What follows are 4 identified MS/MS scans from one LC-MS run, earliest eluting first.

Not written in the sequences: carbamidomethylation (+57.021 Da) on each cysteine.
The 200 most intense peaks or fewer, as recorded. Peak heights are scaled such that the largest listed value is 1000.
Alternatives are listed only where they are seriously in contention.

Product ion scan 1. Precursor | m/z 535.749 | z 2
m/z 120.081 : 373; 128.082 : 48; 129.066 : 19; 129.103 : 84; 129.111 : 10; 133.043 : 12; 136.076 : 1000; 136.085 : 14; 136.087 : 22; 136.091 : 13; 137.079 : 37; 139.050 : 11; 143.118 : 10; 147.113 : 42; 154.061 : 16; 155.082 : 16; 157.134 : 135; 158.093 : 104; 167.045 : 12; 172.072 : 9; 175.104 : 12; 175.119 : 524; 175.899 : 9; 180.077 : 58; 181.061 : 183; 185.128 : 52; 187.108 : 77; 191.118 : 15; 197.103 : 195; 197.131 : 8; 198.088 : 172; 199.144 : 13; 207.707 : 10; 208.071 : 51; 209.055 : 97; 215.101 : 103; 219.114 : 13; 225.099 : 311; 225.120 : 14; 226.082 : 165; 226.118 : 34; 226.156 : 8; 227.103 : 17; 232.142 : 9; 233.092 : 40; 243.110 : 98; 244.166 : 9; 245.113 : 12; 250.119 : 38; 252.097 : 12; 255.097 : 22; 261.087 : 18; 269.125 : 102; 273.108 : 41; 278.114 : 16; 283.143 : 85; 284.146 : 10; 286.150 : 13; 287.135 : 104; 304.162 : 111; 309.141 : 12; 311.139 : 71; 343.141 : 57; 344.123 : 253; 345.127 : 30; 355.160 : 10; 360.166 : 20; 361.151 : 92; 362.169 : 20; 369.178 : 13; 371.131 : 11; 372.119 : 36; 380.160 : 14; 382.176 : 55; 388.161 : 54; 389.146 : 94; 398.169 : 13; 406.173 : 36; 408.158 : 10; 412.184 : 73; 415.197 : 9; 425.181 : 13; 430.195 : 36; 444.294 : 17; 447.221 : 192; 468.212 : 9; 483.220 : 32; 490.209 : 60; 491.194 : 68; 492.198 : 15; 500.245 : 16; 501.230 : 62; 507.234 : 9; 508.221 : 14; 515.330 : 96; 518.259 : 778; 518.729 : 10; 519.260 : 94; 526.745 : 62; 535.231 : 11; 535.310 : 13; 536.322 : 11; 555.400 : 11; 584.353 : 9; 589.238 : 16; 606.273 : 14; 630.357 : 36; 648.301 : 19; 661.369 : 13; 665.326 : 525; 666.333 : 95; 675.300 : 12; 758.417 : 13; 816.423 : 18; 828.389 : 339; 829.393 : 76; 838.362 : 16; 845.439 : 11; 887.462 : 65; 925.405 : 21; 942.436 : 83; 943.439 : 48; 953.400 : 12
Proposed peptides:
1. QNYFAE(me)ER	0.90
PTMs: methylation on E6
Chemical formula: C47H67N13O16
Backbone bonds with an ion: 7 of 7
Source protein: Glycine reductase complex selenoprotein GrdB2 (grdB-2, Q73KU8)
Species: Treponema denticola
Order not fixed by the main ion series: none
Ions assigned: 175.119 y1, 304.162 y2, 447.221 y3, 518.259 y4, 665.326 y5, 828.389 y6, 942.436 y7, 243.110 b2, 406.173 b3, 158.093 y1-NH3, 286.150 y2-H2O, 287.135 y2-NH3, 430.195 y3-NH3, 500.245 y4-H2O, 501.230 y4-NH3, 648.301 y5-NH3, 925.405 y7-NH3, 225.099 b2-H2O, 226.082 b2-NH3, 388.161 b3-H2O, 389.146 b3-NH3, 606.273 b5-H2O, 526.745 precursor-H2O 2+, 187.108 int AE(me)-CO, 191.118 int FA-CO, 215.101 int AE(me), 219.114 int FA, 245.113 int E(me)E-CO, 250.119 int NY-CO, 255.097 int E(me)E-H2O, 273.108 int E(me)E, 278.114 int NY, 283.143 int YF-CO, 311.139 int YF, 362.169 int FAE(me), 382.176 int YFA, 425.181 int NYF, 120.081 imm. F, 136.076 imm. Y, 284.146 int YF-CO M+1, 519.260 y4 M+1, 666.333 y5 M+1, 829.393 y6 M+1, 943.439 y7 M+1

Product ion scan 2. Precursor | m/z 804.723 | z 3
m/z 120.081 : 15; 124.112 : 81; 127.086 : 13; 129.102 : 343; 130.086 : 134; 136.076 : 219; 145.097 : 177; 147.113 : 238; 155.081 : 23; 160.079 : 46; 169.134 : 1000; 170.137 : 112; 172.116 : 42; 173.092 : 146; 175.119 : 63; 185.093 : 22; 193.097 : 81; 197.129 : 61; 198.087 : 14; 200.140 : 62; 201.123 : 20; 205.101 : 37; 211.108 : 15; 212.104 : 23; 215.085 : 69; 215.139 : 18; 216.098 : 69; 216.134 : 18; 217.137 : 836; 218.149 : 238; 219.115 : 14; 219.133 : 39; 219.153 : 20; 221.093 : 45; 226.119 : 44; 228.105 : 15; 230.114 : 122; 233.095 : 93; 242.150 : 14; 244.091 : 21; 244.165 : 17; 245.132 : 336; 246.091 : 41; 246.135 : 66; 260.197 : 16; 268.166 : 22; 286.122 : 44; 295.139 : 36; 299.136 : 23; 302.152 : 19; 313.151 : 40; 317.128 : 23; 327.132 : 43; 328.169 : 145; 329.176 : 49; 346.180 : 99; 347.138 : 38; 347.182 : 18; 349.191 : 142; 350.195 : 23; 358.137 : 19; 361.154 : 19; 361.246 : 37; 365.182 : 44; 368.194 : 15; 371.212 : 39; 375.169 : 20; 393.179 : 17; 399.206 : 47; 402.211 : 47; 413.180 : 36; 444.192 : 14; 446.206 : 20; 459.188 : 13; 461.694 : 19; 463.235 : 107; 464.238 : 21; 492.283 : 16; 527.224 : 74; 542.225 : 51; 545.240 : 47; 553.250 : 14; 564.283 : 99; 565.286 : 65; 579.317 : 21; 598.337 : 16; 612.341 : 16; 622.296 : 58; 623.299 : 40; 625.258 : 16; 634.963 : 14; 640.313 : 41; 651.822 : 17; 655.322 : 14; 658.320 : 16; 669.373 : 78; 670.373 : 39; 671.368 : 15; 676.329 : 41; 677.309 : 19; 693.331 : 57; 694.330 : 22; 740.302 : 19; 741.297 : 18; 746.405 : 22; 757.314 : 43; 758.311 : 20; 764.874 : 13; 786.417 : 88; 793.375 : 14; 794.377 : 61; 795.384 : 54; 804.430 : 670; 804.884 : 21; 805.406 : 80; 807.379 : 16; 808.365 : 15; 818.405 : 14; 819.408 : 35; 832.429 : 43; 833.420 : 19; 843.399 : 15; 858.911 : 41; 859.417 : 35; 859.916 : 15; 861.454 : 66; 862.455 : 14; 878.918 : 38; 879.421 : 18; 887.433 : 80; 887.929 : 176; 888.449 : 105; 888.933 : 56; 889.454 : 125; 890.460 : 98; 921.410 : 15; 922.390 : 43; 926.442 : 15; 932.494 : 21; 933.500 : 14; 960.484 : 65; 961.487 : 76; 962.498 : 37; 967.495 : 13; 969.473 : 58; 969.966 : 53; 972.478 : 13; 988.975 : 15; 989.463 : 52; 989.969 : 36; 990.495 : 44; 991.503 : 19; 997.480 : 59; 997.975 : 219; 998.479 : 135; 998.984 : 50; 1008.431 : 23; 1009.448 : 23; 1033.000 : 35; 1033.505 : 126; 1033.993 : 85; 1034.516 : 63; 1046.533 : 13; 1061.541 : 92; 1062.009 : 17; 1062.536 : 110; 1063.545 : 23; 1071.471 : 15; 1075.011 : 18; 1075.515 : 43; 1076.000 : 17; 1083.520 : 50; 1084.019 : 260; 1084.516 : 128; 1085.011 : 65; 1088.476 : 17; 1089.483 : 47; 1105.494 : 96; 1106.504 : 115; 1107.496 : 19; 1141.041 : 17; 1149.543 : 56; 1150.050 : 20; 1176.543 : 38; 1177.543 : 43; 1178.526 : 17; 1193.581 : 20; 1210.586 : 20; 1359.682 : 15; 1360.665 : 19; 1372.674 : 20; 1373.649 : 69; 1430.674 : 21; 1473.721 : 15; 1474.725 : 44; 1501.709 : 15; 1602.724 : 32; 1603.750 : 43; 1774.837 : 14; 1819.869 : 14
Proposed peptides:
1. IMTAGYGSTRPVAPSNNETNMAK picked at isotope +2	0.99
PTMs: none
Chemical formula: C100H164N30O35S2
Backbone bonds with an ion: 18 of 22
Source protein: OmpA family protein (TDE_2148, Q73KR9)
Species: Treponema denticola
Order not fixed by the main ion series: I1-M2, G5-Y6, S8-T9, P11-V12
Ions assigned: 147.113 y1, 218.149 y2, 349.191 y3, 463.235 y4, 564.283 y5, 693.331 y6, 807.379 y7, 921.410 y8, 1008.431 y9, 1105.494 y10, 553.250 y10 2+, 1176.543 y11, 1372.674 y13, 764.874 y14 2+, 858.911 y16 2+, 887.433 y17 2+, 997.480 y19 2+, 1033.000 y20 2+, 1083.520 y21 2+, 245.132 b2, 346.180 b3, 129.102 y1-H2O, 130.086 y1-NH3, 200.140 y2-H2O, 201.123 y2-NH3, 446.206 y4-NH3, 1088.476 y10-NH3, 878.918 y17-NH3 2+, 988.975 y19-NH3 2+, 1075.011 y21-NH3 2+, 328.169 b3-H2O, 399.206 b4-H2O, 217.137 a2, 212.104 int TAG-H2O, 230.114 int TAG, 268.166 int PVA, 299.136 int PSN, 317.128 int NMA, 347.138 int TNM, 358.137 int NNE, 361.154 int MTAG, 393.179 int TAGY, 402.211 int GSTR, 413.180 int PSNN, 459.188 int NNET, 542.225 int PSNNE, 136.076 imm. Y, 219.153 y2 M+1, 246.135 b2 M+1, 329.176 b3-H2O M+1, 347.182 b3 M+1, 350.195 y3 M+1, 464.238 y4 M+1, 565.286 y5 M+1, 694.330 y6 M+1, 859.417 y16 2+ M+1, 859.916 y16 2+ M+2, 879.421 y17-NH3 2+ M+1, 887.929 y17 2+ M+1, 997.975 y19 2+ M+1, 998.479 y19 2+ M+2, 998.984 y19 2+ M+3, 1033.505 y20 2+ M+1, 1075.515 y21-NH3 2+ M+1, 1084.019 y21 2+ M+1, 1084.516 y21 2+ M+2, 1085.011 y21 2+ M+3, 1089.483 y10-NH3 M+1, 1106.504 y10 M+1, 1177.543 y11 M+1

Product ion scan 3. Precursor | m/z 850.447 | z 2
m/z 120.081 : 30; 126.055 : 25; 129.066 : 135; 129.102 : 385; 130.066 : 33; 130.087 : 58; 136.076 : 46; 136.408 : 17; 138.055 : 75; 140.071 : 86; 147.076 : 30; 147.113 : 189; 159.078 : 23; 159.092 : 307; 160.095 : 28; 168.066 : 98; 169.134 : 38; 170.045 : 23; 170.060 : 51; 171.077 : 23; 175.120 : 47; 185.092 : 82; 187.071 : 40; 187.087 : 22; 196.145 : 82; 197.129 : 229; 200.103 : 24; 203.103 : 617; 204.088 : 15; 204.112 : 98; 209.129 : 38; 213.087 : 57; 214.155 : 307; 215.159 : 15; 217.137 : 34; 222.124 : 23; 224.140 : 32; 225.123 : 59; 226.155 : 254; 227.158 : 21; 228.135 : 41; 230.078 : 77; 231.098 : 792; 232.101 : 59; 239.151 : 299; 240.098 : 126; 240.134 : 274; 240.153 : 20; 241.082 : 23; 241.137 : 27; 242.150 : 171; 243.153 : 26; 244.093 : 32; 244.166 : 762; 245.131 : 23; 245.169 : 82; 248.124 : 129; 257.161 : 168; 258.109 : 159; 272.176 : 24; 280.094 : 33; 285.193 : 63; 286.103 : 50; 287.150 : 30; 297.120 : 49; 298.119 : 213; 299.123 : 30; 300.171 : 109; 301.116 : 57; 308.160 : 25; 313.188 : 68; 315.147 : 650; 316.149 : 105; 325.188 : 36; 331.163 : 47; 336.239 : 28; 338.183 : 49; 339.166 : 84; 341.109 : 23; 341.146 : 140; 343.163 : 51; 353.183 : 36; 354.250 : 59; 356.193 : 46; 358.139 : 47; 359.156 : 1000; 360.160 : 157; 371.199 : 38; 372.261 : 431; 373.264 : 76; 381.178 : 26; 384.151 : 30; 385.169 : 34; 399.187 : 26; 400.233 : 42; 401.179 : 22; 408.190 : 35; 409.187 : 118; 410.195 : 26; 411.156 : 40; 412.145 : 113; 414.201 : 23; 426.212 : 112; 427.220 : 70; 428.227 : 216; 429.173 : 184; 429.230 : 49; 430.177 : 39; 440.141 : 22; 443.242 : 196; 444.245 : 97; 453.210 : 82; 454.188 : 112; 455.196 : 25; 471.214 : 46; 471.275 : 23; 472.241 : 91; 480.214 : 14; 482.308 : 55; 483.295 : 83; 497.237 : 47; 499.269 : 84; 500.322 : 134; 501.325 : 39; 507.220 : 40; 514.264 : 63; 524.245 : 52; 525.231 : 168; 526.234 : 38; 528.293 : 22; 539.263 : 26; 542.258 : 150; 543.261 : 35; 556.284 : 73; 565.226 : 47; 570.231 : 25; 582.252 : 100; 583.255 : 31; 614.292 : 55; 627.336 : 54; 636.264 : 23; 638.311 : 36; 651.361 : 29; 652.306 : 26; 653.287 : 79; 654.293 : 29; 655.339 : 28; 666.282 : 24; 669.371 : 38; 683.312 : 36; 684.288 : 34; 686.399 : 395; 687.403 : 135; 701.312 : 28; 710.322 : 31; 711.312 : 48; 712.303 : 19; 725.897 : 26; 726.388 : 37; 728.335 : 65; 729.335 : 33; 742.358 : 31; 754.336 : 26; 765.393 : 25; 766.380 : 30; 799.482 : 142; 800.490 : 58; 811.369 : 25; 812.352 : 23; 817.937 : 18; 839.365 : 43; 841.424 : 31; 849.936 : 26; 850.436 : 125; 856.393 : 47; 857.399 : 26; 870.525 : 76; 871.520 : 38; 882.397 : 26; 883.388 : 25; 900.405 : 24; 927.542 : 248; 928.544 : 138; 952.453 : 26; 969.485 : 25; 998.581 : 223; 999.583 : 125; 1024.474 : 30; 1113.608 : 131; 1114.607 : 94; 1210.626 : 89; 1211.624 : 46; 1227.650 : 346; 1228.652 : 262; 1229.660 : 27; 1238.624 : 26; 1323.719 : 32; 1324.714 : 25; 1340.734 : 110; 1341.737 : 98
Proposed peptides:
1. TEQINDAGAIWQKPK picked at isotope +1	0.99
PTMs: none
Chemical formula: C75H119N21O24
Backbone bonds with an ion: 13 of 14
Source protein: Chaperone protein HtpG (htpG, P61188)
Species: Treponema denticola
Order not fixed by the main ion series: T1-E2
Ions assigned: 147.113 y1, 244.166 y2, 372.261 y3, 500.322 y4, 686.399 y5, 799.482 y6, 870.525 y7, 927.542 y8, 998.581 y9, 1113.608 y10, 1227.650 y11, 1340.734 y12, 231.098 b2, 359.156 b3, 472.241 b4, 701.312 b6, 900.405 b9, 129.102 y1-H2O, 130.087 y1-NH3, 226.155 y2-H2O, 354.250 y3-H2O, 482.308 y4-H2O, 483.295 y4-NH3, 669.371 y5-NH3, 1210.626 y11-NH3, 725.897 y13-H2O 2+, 726.388 y13-NH3 2+, 213.087 b2-H2O, 341.146 b3-H2O, 684.288 b6-NH3, 754.336 b7-H2O, 882.397 b9-H2O, 883.388 b9-NH3, 203.103 a2, 331.163 a3, 444.245 a4, 841.424 precursor-NH3 2+, 129.066 int AG, 159.078 int DA-CO, 187.071 int DA, 200.103 int AGA, 214.155 int QI-CO, 228.135 int IN, 230.078 int ND, 240.098 int EQ-H2O, 242.150 int QI, 244.093 int DAG, 257.161 int QK, 258.109 int EQ, 272.176 int IW-CO, 287.150 int WQ-CO, 300.171 int IW, 301.116 int NDA, 313.188 int AGAI, 315.147 int WQ, 343.163 int IND, 356.193 int QIN, 358.139 int NDAG, 414.201 int INDA, 428.227 int IWQ, 443.242 int WQK, 499.269 int AIWQ, 159.092 imm. W, 160.095 imm. W M+1, 215.159 int QI-CO M+1, 227.158 y2-H2O M+1, 232.101 b2 M+1, 243.153 int QI M+1, 245.169 y2 M+1, 316.149 int WQ M+1, 360.160 b3 M+1, 373.264 y3 M+1, 429.230 int IWQ M+1, 501.325 y4 M+1, 687.403 y5 M+1, 800.490 y6 M+1, 928.544 y8 M+1, 999.583 y9 M+1, 1114.607 y10 M+1, 1211.624 y11-NH3 M+1, 1228.652 y11 M+1, 1229.660 y11 M+2, 1341.737 y12 M+1

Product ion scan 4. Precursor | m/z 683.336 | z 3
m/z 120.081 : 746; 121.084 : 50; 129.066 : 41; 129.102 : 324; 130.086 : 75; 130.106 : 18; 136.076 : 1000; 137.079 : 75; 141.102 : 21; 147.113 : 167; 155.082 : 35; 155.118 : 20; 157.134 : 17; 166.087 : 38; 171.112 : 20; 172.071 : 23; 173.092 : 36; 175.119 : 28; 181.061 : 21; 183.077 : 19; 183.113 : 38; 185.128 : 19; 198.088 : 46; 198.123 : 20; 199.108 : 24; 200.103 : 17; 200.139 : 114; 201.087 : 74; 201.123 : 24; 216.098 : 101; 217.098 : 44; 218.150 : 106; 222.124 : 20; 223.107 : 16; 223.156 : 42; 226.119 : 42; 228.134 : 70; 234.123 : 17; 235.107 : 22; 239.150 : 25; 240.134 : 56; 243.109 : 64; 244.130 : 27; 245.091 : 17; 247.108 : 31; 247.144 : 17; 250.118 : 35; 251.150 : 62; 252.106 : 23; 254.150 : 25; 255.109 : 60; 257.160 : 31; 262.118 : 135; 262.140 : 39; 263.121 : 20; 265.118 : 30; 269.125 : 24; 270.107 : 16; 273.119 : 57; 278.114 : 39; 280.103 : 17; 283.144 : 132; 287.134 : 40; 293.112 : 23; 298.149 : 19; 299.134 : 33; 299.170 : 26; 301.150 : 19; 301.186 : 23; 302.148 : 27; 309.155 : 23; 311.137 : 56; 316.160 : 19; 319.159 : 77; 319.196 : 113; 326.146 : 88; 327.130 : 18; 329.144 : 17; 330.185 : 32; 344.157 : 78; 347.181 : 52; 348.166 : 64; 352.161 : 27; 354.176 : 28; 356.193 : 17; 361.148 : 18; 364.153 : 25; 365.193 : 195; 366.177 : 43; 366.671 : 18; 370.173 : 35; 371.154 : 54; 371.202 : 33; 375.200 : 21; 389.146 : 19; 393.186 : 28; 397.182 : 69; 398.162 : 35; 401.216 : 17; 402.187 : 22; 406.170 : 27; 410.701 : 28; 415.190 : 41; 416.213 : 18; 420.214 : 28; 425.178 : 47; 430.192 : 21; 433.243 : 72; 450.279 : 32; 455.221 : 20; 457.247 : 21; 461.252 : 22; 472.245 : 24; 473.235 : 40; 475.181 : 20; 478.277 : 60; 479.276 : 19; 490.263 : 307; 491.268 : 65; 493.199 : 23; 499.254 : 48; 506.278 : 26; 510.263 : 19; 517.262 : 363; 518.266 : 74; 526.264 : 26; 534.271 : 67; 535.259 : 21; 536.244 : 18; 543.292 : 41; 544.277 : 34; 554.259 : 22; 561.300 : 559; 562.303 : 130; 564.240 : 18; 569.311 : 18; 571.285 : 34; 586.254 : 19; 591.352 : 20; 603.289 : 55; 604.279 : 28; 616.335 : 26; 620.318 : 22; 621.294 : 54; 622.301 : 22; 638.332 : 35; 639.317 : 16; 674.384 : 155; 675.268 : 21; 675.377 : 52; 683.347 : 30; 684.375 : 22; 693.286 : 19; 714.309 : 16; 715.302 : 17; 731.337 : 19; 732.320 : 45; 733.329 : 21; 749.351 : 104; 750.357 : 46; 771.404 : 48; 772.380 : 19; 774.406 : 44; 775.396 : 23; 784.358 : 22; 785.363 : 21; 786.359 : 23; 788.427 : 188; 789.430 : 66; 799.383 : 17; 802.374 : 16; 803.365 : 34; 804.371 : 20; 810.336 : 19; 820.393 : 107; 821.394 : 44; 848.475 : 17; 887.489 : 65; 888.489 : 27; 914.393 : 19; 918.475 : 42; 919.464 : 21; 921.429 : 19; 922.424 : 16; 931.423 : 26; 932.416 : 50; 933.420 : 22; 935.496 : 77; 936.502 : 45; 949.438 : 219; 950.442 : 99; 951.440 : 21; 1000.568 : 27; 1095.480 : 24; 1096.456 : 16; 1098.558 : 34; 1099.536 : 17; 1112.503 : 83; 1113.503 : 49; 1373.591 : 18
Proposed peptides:
1. KQNYSQAEYFNIAGNTAK picked at isotope +1	0.99
PTMs: none
Chemical formula: C90H135N25O30
Backbone bonds with an ion: 16 of 17
Source protein: TPR domain protein (TDE_0430, Q73QL3)
Species: Treponema denticola
Order not fixed by the main ion series: K1-Q2
Ions assigned: 147.113 y1, 218.150 y2, 319.196 y3, 433.243 y4, 490.263 y5, 561.300 y6, 674.384 y7, 788.427 y8, 935.496 y9, 1098.558 y10, 257.160 b2, 371.202 b3, 534.271 b4, 621.294 b5, 749.351 b6, 820.393 b7, 410.701 b7 2+, 949.438 b8, 1112.503 b9, 129.102 y1-H2O, 130.086 y1-NH3, 200.139 y2-H2O, 201.123 y2-NH3, 301.186 y3-H2O, 416.213 y4-NH3, 473.235 y5-NH3, 543.292 y6-H2O, 544.277 y6-NH3, 771.404 y8-NH3, 918.475 y9-NH3, 239.150 b2-H2O, 240.134 b2-NH3, 120.081 b2-H2O 2+, 354.176 b3-NH3, 603.289 b5-H2O, 604.279 b5-NH3, 302.148 b5-H2O 2+, 366.177 b6-H2O 2+, 366.671 b6-NH3 2+, 803.365 b7-NH3, 402.187 b7-NH3 2+, 931.423 b8-H2O, 932.416 b8-NH3, 1095.480 b9-NH3, 129.066 int AG, 155.082 int TA-H2O, 157.134 int IA-CO, 172.071 int GN, 173.092 int TA, 183.077 int AE-H2O, 185.128 int IA, 198.088 int SQ-H2O, 200.103 int QA, 201.087 int AE, 216.098 int SQ, 228.134 int NI, 234.123 int FN-CO, 243.109 int QN, 250.118 int NY-CO, 255.109 int GNT-H2O, 262.118 int FN, 265.118 int EY-CO, 269.125 int SQA-H2O, 273.119 int GNT, 278.114 int NY, 283.144 int YF-CO, 287.134 int SQA, 293.112 int EY, 299.170 int NIA, 311.137 int YF, 329.144 int QAE, 344.157 int AGNT, 356.193 int NIAG, 364.153 int AEY, 375.200 int FNI, 406.170 int QNY, 136.076 imm. Y, 130.106 y1-H2O M+1, 137.079 imm. Y M+1, 263.121 int FN M+1, 491.268 y5 M+1, 562.303 y6 M+1, 622.301 b5 M+1, 750.357 b6 M+1, 789.430 y8 M+1, 804.371 b7-NH3 M+1, 821.394 b7 M+1, 933.420 b8-NH3 M+1, 936.502 y9 M+1, 950.442 b8 M+1, 951.440 b8 M+2, 1113.503 b9 M+1

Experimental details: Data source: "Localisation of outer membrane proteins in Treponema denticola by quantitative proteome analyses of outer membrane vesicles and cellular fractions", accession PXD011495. Organism of origin: Treponema denticola ATCC 35405. The sample: strain: ATCC 35405. The peptides result from digestion with trypsin. The measurements used Q Exactive as the mass spectrometer and HCD for fragmentation.